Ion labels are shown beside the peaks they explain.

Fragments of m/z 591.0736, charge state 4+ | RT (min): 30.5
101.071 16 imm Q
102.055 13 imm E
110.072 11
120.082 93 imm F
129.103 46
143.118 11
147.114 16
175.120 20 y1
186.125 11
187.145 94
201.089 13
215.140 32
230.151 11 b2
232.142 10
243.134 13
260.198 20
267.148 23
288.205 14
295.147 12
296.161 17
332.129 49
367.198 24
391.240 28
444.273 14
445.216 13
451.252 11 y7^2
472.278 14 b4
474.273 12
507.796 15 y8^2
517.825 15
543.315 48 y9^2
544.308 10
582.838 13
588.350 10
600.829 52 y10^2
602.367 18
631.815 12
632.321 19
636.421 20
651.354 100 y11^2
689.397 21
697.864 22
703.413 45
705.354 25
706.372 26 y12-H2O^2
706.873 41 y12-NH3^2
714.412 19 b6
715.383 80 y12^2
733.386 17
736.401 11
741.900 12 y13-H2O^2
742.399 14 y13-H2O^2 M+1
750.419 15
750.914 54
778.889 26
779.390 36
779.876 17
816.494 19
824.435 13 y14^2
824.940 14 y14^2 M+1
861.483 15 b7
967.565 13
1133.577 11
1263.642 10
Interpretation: TKELIEFAQTDALTQLNNRR 99%
Formula: C101H169N31O34 | Calculated mass: 2360.2448 Da | Precursor mass error: +8.7 ppm | Share of listed intensity explained: 40% | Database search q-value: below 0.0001 | Protein match: Diguanylate cyclase DosC (C3Y92_17410, A0A4P6HQD3) | Order taken from the database: T1-K2, E3-L4, I5-E6, T14-R19

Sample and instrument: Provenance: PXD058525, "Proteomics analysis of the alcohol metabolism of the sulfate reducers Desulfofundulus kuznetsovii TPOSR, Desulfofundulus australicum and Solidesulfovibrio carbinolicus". Conditions of this sample: material: cells; genotype: wild type; treatment: electron donor: methanol; dose: 20 mM; medium: sulfate basal medium with cobalt and vitamin B12; time: mid-exponential phase. Protease used: trypsin. Instrument: Orbitrap Exploris 480; fragmentation: HCD.